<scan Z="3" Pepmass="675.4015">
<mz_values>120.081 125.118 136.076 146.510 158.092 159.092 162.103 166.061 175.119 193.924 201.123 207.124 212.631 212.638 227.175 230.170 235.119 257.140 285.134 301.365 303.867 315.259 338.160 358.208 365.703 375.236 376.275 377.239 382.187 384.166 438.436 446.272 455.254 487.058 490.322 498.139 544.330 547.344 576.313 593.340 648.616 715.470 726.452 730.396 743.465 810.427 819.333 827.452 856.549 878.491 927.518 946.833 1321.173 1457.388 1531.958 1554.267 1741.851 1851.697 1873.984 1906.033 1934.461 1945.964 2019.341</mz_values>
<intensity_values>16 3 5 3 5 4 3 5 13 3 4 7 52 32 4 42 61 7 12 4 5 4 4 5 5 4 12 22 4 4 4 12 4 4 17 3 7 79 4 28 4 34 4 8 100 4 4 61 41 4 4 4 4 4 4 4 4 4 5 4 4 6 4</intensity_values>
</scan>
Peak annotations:
743.465: b5
547.344: b3
827.452: y7
235.119: int PH
230.170: whole tag
856.549: b6
715.470: a5
593.340: y5
377.239: b1
490.322: b2
120.081: imm F
175.119: y1
446.272: y4
285.134: int HF
730.396: y6
207.124: int PH-CO
257.140: int HF-CO
158.092: y1-NH3
365.703: y6(2+)
358.208: y3-NH3
576.313: y5-NH3
810.427: y7-NH3
201.123: int SL
227.175: int II
455.254: y8-NH3(2+)
382.187: int PHF
375.236: y3
Top hit: (tmt)-FLGPVIIEVPHFASLR 99%
Modified residues: a TMT 6/10/11-plex tag on the N-terminus; Chemical formula: C95[13C]4H155N22[15N]O22; Theoretical neutral mass: 2023.1822 Da; Explained intensity: 72%; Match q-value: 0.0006; Measured neutral mass: 2023.183 Da; Order not fixed by the main ion series: P4-V5, I7-V9, S14-L15

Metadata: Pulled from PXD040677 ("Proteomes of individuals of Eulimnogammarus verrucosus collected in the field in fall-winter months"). The peptides result from digestion with trypsin. Acquisition instrument: Q Exactive HF. These are deconvoluted peaks, so an ion of higher charge, the precursor included, can appear at its 1+ m/z.